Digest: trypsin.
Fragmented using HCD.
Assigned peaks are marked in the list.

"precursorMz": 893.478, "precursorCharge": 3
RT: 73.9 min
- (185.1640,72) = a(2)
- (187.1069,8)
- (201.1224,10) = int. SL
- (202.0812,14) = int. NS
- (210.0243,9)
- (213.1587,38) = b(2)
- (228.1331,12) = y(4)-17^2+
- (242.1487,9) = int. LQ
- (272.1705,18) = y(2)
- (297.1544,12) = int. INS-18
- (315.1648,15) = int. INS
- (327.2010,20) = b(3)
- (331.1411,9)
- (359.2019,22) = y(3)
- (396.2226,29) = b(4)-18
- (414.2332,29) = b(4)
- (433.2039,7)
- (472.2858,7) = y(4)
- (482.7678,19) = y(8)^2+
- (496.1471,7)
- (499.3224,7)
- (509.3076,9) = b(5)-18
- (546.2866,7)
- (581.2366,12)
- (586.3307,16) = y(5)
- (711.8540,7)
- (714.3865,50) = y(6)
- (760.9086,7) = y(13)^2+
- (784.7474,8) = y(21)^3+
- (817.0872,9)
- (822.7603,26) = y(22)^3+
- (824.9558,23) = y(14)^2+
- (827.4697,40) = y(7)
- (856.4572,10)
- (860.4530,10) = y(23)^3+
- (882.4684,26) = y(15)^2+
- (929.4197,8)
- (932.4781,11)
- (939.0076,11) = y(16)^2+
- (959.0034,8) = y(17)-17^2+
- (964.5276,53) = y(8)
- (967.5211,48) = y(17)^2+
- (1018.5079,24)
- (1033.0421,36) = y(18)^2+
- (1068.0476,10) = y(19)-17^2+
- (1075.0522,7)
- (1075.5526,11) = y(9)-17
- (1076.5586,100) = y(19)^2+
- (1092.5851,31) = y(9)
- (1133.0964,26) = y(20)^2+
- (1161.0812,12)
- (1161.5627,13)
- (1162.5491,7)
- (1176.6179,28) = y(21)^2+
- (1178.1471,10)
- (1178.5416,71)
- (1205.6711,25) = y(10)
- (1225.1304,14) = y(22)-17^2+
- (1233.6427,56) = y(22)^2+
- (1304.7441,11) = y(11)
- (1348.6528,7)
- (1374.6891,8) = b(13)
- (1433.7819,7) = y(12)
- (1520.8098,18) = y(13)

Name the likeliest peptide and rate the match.
- VINSLSMGIN(deam)KSEVLQHIQNLSPR (99%)